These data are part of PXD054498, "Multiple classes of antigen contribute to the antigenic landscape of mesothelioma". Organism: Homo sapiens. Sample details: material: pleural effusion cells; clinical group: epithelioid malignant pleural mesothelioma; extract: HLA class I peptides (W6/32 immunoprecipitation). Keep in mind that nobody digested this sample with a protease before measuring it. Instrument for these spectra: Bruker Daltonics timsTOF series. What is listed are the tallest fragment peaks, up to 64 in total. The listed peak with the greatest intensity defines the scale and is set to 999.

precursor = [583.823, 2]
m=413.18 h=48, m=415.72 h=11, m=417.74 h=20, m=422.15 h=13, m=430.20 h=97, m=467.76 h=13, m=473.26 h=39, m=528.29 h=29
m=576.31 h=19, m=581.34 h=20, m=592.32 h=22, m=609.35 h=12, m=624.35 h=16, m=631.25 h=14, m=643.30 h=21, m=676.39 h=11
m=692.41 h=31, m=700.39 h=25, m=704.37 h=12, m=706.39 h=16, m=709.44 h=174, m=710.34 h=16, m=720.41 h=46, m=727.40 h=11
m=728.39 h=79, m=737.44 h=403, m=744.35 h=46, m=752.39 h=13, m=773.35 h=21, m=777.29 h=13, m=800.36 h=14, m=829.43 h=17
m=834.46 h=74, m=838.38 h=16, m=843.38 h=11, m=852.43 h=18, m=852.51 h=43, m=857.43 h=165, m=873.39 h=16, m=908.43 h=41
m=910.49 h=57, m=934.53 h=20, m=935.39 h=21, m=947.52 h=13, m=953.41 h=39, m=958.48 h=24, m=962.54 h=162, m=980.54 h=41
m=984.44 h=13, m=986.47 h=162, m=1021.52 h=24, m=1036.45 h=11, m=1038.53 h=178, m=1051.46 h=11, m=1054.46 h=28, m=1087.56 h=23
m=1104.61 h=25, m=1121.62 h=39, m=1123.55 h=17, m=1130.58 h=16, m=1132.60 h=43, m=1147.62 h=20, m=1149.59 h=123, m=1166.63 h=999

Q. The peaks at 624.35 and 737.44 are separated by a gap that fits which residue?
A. Here the gap is 113.09, a match for leucine or isoleucine (L/I) with its residue mass of 113.08.

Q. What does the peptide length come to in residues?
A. The peptide has 9 residues.

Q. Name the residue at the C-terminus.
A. W, tryptophan.

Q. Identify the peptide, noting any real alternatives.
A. KQNRPIPQW
Conf.: 0.99

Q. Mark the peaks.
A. 430.20 (y3), 910.49 (y7), 1038.53 (y8), 624.35 (b5), 737.44 (b6), 417.74 (b7++), 962.54 (b8), 413.18 (y3-NH3), 1021.52 (y8-NH3), 720.41 (b6-NH3), 473.26 (b8-NH3++), 709.44 (a6), 934.53 (a8), 1166.63 (precursor)
Likely co-fragmented peptide: LTDRELEEY, charge 2, m/z 584.28; its peaks: 728.39 (b6), 838.38 (y6), 857.43 (b7), 953.41 (y7), 986.47 (b8), 1054.46 (y8)